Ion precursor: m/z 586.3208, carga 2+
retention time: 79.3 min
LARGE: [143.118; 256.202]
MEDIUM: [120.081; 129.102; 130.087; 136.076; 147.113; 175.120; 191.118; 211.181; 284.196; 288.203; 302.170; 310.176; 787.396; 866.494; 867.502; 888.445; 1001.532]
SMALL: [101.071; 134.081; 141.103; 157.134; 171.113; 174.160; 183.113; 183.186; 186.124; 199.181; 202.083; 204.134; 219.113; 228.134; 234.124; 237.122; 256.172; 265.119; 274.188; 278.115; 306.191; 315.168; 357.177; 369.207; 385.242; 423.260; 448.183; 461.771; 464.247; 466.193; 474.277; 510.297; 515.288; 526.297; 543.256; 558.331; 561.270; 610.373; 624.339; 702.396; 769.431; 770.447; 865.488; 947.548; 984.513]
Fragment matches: y1-18 = 129.102 | y1-17 = 130.087 | immonium Y = 136.076 | a1 = 143.118 | y1 = 147.113 | b1 = 171.113 | int(NS) = 202.083 | int(TY-28) = 237.122 | a2 = 256.202 | int(TY) = 265.119 | int(YN) = 278.115 | b2 = 284.196 | y2 = 310.176 | int(NSL) = 315.168 | b3 = 385.242 | y3 = 423.260 | int(TYNS) = 466.193 | y4 = 510.297 | y5 = 624.339 | y6 = 787.396 | y7 = 888.445 | y8-17 = 984.513 | y8 = 1001.532
Match: (cam)-LLTYNSLYK, probability 0.90
Modifications: carbamidomethylation on the N-terminus; Molecular formula: C55H86N12O16; Precursor mass error: -1.2 ppm; Measured neutral mass: 1170.627 Da

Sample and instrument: The sample was obtained from Homo sapiens. Sample conditions: material: CD4+ T helper cells (TH0 culture); treatment: UV crosslinking; extract: oligo-dT RNA interactome capture eluate, RNase treated. Digestion of the proteins employed trypsin. Mass spectrometer Q Exactive HF, fragmentation HCD.